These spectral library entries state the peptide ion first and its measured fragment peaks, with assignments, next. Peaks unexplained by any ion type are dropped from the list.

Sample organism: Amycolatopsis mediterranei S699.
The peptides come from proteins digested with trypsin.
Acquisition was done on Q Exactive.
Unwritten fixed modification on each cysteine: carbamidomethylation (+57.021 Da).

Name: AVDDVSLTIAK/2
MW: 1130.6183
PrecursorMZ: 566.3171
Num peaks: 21
84.0812 6 imm(K-NH3)
86.0969 12 imm(L/I)
129.1025 7 y1-H2O
143.1177 100 a2
147.1131 4 y1
171.1125 34 b2
187.1079 3 internal VS
215.1027 3 internal VD
218.1500 9 y2
231.0614 3 internal DD
286.1396 6 b3
330.1276 9 internal VDD
331.2332 8 y3
401.1626 6 b4
417.1587 3 internal DDVS
432.2816 10 y4
545.3651 4 y5
632.3961 21 y6
731.4662 7 y7
846.4982 10 y8
961.5186 37 y9
Confidence: confident

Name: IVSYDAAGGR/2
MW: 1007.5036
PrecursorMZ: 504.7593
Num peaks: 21
72.0813 26 imm(V)
86.0968 100 imm(L/I)
136.0755 8 imm(Y)
158.0927 3 y1-NH3
175.1187 10 y1
185.1646 82 a2
187.1083 3 internal VS
213.1592 31 b2
223.1072 10 internal SY-CO
232.1401 4 y2
251.1034 4 internal SY
282.1806 4 b3-H2O
289.1620 4 y3
300.1907 4 b3
360.1973 5 y4
366.1293 4 internal SYD
431.2350 31 y5
546.2617 22 y6
709.3242 14 y7
796.3573 98 y8
895.4261 10 y9
Confidence: confident

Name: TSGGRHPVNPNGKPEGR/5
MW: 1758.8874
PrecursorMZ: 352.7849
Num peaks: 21
161.0922 5 a2
169.1335 21 internal PV-CO
175.1191 7 y1
186.1227 6 internal GK
197.1281 25 internal PV
229.6217 18 y4++
232.1396 27 y2
285.4873 14 y8+++
298.6471 8 b6++
311.1719 7 internal PVN
322.1783 6 y6++
361.1818 12 y3
379.2017 11 y7++
419.2134 5 y8-NH3++
427.7279 14 y8++
453.7277 17 b9++
458.2361 100 y4
578.2808 5 b6-H2O
596.2933 27 b6
643.3481 15 y6
651.3289 5 y12++
Confidence: confident

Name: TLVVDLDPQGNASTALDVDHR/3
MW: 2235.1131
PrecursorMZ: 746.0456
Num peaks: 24
171.1486 15 internal VV-CO
175.1184 20 y1
187.1438 92 a2
199.1440 9 internal VV
201.1231 9 internal DL-CO
215.1388 100 b2
226.1185 20 internal PQ
229.1181 9 internal DL
312.1777 57 y2
314.1696 11 internal VVD
314.2067 38 b3
344.1443 13 internal DLD
443.2114 9 internal VDLD
526.2704 10 y4
641.2942 11 y5
732.3491 12 y14-NH3++
740.8608 46 y14++
741.3627 68 y14++ iso1
754.3773 12 y6
825.4290 13 y7
926.4662 14 y8
1013.5004 18 y9
1084.5243 11 y10
1255.6057 16 y12
Confidence: confident

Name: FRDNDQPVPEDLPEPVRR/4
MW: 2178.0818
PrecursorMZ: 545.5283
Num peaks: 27
169.1331 17 internal PV-CO
175.1188 21 y1
197.1285 5 internal PV
199.1073 2 internal PE-CO
227.1027 5 internal PE
258.1239 2 b4-H2O++
264.1736 3 y4++
324.6405 7 b5++
342.1285 13 internal PED
377.2222 5 y6++
380.1565 6 b6-NH3++
388.6705 7 b6++
403.2195 6 y10+++
428.6848 2 b7-NH3++
433.7634 30 y7++
437.1978 5 b7++
455.2135 4 internal PEDL
491.2779 10 y8++
527.3366 6 y4
555.7983 5 y9++
604.3243 100 y10++
648.2726 17 b5
702.3884 13 y12++
736.4084 6 y6-NH3
753.4379 8 y6
759.3057 4 b6-NH3
776.3296 51 b6
Confidence: confident